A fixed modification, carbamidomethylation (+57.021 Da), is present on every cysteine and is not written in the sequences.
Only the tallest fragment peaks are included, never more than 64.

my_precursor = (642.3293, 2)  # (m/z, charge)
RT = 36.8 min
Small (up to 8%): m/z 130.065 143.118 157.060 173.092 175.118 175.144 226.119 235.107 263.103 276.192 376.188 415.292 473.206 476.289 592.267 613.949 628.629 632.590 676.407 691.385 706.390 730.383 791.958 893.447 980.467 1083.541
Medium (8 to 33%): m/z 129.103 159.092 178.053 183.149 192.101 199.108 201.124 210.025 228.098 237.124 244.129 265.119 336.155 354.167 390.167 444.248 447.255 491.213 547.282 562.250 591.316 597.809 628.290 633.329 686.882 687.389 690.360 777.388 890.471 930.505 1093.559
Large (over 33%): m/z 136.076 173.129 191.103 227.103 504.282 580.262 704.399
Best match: TVKDFIPEYTA - secure, 99%
Calculated monoisotopic mass: 1282.6445 Da; Precursor mass error: -0.4 ppm; Intensity explained: 70%; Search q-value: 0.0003; Source protein: Uncharacterized protein (DDB_G0268646, B0G0Y7); Residues: 95-105; Residues the ladder does not order: T1-V2, K3-D4, P7-E8
Annotated peaks:
580.262  y5
704.399  b6
136.076  imm(Y)
191.103  y2
227.103  int PE
504.282  int KDFI
173.129  a2
633.329  precursor-H2O++
1093.559  b9
199.108  int PE-CO
930.505  b8
390.167  int PEY
597.809  b10++
265.119  int YT
201.124  b2
562.250  y5-H2O
244.129  int KD
491.213  int PEYT
237.124  int YT-CO
354.167  y3
547.282  b9++
591.316  b5
444.248  b4
336.155  y3-H2O
173.092  y2-H2O
263.103  int DF
1083.541  y9
235.107  int DF-CO
676.407  a6
376.188  int DFI

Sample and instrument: Source species: Dictyostelium discoideum. Peptides were produced with trypsin as the protease. MS/MS on Q Exactive Plus, fragmentation by HCD.